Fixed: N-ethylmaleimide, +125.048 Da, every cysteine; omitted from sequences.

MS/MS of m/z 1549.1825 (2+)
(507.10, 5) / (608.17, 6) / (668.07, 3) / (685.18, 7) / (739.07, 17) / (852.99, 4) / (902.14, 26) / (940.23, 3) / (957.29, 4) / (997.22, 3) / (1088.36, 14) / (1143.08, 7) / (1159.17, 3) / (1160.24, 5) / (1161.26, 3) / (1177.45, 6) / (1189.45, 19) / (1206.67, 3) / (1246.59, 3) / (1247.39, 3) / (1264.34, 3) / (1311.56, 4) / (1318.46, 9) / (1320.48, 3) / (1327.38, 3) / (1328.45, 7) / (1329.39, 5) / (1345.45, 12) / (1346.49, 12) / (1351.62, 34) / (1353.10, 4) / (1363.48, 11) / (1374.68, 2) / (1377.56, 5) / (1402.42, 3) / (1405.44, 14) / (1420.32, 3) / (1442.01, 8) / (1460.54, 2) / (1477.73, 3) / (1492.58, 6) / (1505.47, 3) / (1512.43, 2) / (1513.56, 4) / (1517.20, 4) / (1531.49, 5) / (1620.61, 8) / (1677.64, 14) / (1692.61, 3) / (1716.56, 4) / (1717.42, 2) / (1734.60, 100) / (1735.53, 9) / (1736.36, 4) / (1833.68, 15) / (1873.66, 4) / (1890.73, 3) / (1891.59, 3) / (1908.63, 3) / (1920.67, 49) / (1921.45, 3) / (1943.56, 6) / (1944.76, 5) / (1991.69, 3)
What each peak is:
* 507.10 = y4
* 608.17 = y5 +T
* 902.14 = y7 +YM
* 1088.36 = y8 +W
* 1189.45 = y9 +T
* 1318.46 = y10 +E
* 1405.44 = y11 +S
* 1492.58 = y12 +S
* 1620.61 = y14 +AG
* 1677.64 = y15 +G
* 1734.60 = y16 +G
* 1833.68 = y17 +V
* 1920.67 = y18 +S
* 1320.48 = y25(2+)
* 1377.56 = y26(2+) +N
* 1442.01 = y27(2+) +E
* 685.18 = b6
* 957.29 = b9 +ANS
* 1177.45 = b11 +GY
* 1264.34 = b12 +S
* 1363.48 = b13 +V
* 1692.61 = b18
* 1908.63 = b20 +SE
* 1716.56 = y16-H2O
* 668.07 = b6-NH3
* 940.23 = b9-NH3
* 997.22 = b10-NH3
* 1160.24 = b11-NH3
* 1345.45 = b13-H2O
* 1402.42 = b14-H2O
* 1460.54 = b15-NH3
* 1890.73 = b20-H2O
* 1991.69 = b21-H2O
* 739.07 = b7-NH3 or y6
* 1161.26 = b11-NH3 iso1
* 1717.42 = y16-H2O iso1
* 1735.53 = y16 iso1
Top candidate: DVENNIANSGYSVGGAGSSETWYMTAFNR, high
Elemental formula: C132H193N37O48S | Mass error: -0.5 ppm | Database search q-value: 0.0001 | Observed mass: 3096.350 Da

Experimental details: Protease used: trypsin. Acquisition: CID on Orbitrap Fusion Lumos. Fragment masses are of low resolution, good to about 0.5 m/z.